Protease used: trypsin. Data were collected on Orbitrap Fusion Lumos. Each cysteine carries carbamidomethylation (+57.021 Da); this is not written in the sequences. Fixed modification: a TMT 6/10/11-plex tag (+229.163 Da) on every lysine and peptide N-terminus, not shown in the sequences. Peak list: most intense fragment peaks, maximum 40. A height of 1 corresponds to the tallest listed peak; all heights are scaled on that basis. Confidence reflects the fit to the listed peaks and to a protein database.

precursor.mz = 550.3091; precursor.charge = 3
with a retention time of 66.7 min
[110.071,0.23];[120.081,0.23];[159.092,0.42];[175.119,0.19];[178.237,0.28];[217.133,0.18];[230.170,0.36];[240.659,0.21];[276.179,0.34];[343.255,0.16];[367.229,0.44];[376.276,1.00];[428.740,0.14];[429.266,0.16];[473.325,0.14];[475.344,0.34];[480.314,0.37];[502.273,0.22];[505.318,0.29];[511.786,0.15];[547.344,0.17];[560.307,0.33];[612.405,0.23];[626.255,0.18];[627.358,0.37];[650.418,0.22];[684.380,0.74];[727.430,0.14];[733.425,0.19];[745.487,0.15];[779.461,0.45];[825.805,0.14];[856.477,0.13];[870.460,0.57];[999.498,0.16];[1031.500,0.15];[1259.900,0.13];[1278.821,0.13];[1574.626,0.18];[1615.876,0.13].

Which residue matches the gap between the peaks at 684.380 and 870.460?
Delta = 186.080; match: tryptophan (W) (residue mass 186.079).

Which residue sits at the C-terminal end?
The residue is arginine (R).

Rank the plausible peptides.
HLAVEWGPQNIR
Confidence in the match: 0.99

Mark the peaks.
175.119: y1, 627.358: y5, 684.380: y6, 870.460: y7, 999.498: y8, 367.229: b1, 480.314: b2, 240.659: b2++, 276.179: b3++, 650.418: b4, 779.461: b5, 511.786: b7++, 560.307: b8++, 110.071: immonium H, 159.092: immonium W, 230.170: intact tag

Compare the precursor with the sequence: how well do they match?
Calculated m/z 550.3089 implies an error of +0.4 ppm.